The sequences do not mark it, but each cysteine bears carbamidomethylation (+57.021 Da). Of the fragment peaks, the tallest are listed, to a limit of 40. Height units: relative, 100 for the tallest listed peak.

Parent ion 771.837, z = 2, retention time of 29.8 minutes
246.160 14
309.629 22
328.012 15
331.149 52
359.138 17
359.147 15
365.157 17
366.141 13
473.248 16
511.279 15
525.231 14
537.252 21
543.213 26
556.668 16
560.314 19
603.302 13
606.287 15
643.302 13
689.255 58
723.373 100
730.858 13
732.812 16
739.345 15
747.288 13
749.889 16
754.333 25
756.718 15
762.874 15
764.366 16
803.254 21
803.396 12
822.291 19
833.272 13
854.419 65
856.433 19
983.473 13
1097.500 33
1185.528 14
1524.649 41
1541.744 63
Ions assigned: [(246.160, "y2 +AR"), (560.314, "y5 +NTV"), (723.373, "y6 +Y"), (854.419, "y7 +M"), (983.473, "y8 +E"), (1097.500, "y9 +N"), (359.138, "b4"), (689.255, "b7 +SNE")]
Suggested sequence: [Delta:H(2)C(2)]-SGGMSNEMYNTVAR
Assignment confidence: 0.85
Other candidates: other, 0.15
Neutral mass: 1541.659 Da | Residues the ladder does not order: S1-M4, N10-V12, A13-R14

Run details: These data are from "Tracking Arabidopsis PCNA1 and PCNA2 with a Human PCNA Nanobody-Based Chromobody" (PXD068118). Origin (species): Arabidopsis thaliana. Conditions of this sample: material: flower buds; genotype: pPCNA1-PCNA1-TagRFP expressing; treatment: pull-down with RFP-Trap; extract: formaldehyde cross-linked RFP-Trap immunoprecipitate. Proteins were digested with trypsin. The instrument was timsTOF Pro 2.